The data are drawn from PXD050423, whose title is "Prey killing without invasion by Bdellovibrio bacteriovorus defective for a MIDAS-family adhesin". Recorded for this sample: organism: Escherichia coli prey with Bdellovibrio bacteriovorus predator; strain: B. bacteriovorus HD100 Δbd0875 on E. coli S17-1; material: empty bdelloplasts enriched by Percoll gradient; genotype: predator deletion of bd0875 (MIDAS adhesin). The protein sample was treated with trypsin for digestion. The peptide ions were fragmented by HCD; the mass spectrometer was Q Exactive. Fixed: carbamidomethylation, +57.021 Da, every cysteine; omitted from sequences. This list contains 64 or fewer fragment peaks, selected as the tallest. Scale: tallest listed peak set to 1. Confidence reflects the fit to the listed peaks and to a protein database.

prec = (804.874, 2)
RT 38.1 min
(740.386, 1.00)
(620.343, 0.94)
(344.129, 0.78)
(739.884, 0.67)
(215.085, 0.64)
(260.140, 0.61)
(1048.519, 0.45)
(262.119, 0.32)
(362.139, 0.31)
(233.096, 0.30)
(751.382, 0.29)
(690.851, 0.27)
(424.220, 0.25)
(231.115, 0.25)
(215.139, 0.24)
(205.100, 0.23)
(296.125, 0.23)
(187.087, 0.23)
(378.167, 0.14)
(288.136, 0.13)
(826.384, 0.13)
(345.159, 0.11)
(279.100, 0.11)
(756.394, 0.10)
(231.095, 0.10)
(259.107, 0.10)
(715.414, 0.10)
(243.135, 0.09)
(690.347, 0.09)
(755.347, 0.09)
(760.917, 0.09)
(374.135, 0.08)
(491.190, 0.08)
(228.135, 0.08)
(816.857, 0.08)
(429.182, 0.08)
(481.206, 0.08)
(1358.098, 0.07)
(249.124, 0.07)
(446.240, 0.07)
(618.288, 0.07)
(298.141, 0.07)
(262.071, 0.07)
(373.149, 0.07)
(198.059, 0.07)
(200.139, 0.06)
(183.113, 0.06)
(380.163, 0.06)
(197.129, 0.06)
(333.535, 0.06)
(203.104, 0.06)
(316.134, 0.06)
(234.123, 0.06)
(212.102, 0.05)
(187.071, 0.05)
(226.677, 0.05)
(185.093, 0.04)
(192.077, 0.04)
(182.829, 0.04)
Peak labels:
260.140	a2
288.136	b2
298.141	internal-PAE
345.159	b3
373.149	internal-WGE
424.220	y4
429.182	internal-PAEM
620.343	y6
751.382	y7
1048.519	y10
Interpretation: TWGESPAEMPVGGYK - 90%
Molecular formula: C72H105N17O23S
Monoisotopic mass: 1607.7290 Da
Bond coverage: 6 of 14
Measured neutral mass: 1607.733 Da
Cleavage: one end was not made by the enzyme
Order not fixed by the main ion series: T1-W2, E4-S5, P6-E8, P10-V11, G12-K15